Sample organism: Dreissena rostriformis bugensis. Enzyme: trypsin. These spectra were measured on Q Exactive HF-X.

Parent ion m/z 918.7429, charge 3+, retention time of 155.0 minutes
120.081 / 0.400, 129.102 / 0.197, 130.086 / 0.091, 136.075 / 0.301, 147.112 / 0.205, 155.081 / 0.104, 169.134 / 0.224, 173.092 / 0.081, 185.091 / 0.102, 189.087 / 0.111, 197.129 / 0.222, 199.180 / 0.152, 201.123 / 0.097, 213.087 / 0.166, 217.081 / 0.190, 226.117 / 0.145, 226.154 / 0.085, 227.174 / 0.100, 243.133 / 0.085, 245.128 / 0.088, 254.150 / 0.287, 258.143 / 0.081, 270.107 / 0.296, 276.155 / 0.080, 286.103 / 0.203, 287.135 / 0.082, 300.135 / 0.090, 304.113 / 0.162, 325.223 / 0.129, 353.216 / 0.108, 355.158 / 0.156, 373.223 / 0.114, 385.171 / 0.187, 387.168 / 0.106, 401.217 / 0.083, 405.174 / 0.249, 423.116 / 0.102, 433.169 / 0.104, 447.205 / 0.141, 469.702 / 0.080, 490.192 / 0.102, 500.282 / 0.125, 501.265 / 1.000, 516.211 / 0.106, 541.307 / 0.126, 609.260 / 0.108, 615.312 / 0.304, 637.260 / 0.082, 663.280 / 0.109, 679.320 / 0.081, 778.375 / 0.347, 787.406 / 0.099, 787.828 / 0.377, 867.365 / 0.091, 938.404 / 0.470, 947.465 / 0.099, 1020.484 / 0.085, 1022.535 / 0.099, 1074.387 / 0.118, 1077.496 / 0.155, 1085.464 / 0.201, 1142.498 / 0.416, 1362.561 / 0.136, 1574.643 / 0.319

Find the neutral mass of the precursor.
2753.207 Da, from (m/z − 1.00728) × 3.

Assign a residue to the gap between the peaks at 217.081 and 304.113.
The gap equals 87.032 and corresponds to serine (S), which has a residue mass of 87.032.

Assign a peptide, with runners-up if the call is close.
SESVMFFGPVVPDGYGFC(cam)YNPQEK
Estimated confidence: 0.99

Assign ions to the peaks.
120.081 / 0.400 [imm F], 129.102 / 0.197 [y1-18], 130.086 / 0.091 [y1-17], 136.075 / 0.301 [imm Y], 147.112 / 0.205 [y1], 155.081 / 0.104 [int GP], 169.134 / 0.224 [int PV-28], 173.092 / 0.081 [?], 185.091 / 0.102 [int PD-28], 189.087 / 0.111 [a2], 197.129 / 0.222 [int PV], 199.180 / 0.152 [?], 201.123 / 0.097 [?], 213.087 / 0.166 [int PD], 217.081 / 0.190 [b2], 226.117 / 0.145 [int PQ], 226.154 / 0.085 [?], 227.174 / 0.100 [?], 243.133 / 0.085 [?], 245.128 / 0.088 [?], 254.150 / 0.287 [int GPV], 258.143 / 0.081 [y2-18], 270.107 / 0.296 [int PDG], 276.155 / 0.080 [y2], 286.103 / 0.203 [b3-18], 287.135 / 0.082 [?], 300.135 / 0.090 [?], 304.113 / 0.162 [b3], 325.223 / 0.129 [?], 353.216 / 0.108 [int GPVV], 355.158 / 0.156 [int PQE], 373.223 / 0.114 [?], 385.171 / 0.187 [b4-18], 387.168 / 0.106 [?], 401.217 / 0.083 [int FGPV], 405.174 / 0.249 [?], 423.116 / 0.102 [?], 433.169 / 0.104 [int PDGY], 447.205 / 0.141 [?], 469.702 / 0.080 [y7^2+], 490.192 / 0.102 [int PDGYG], 500.282 / 0.125 [?], 501.265 / 1.000 [y4], 516.211 / 0.106 [b5-18], 541.307 / 0.126 [?], 609.260 / 0.108 [?], 615.312 / 0.304 [y5], 637.260 / 0.082 [int PDGYGF], 663.280 / 0.109 [b6-18], 679.320 / 0.081 [?], 778.375 / 0.347 [y6], 787.406 / 0.099 [?], 787.828 / 0.377 [y13^2+], 867.365 / 0.091 [b8-18], 938.404 / 0.470 [y7], 947.465 / 0.099 [?], 1020.484 / 0.085 [?], 1022.535 / 0.099 [?], 1074.387 / 0.118 [?], 1077.496 / 0.155 [?], 1085.464 / 0.201 [y8], 1142.498 / 0.416 [y9], 1362.561 / 0.136 [y11], 1574.643 / 0.319 [y13]

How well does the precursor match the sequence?
By calculation the m/z is 918.7453, which means an error of -2.7 ppm.